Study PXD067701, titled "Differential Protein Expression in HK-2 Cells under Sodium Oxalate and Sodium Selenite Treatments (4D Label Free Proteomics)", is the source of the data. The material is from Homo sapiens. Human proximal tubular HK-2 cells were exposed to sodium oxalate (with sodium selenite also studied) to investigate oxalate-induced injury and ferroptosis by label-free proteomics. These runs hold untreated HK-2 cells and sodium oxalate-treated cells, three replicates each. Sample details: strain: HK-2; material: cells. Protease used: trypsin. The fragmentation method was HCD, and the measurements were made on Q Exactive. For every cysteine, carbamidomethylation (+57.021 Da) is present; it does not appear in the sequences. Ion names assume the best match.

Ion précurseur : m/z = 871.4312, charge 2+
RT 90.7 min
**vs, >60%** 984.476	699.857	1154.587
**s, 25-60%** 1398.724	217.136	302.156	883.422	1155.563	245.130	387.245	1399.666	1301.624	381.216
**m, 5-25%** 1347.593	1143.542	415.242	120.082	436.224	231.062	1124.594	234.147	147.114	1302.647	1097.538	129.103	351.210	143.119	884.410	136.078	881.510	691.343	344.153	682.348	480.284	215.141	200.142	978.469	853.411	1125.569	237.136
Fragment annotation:
- 147.114: y1+
- 234.147: y2+
- 381.216: y3+
- 480.284: y4+
- 682.348: y6+
- 883.422: y8+
- 984.476: y9+
- 1097.538: y10+
- 1154.587: y11+
- 1301.624: y12+
- 1398.724: y13+
- 699.857: y13++
- 231.062: b2+
- 344.153: b3+
- 129.103: y1-H2O+
- 691.343: y13-NH3++
- 215.141: internal-IT
- 217.136: internal-PF-CO
- 245.130: internal-PF
- 120.082: imm(F)
Interpretation: DDIPFGITSNSDVFSK
Assignment confidence: confident
Error: +15.6 ppm
Cleavages seen: 12 of 15
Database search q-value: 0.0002
Source protein: Protein disulfide-isomerase (P4HB, P07237)
Observed mass: 1740.848 Da
Peptide ends: one end was not made by the enzyme
Order not fixed by the main ion series: S9-N10, S11-D12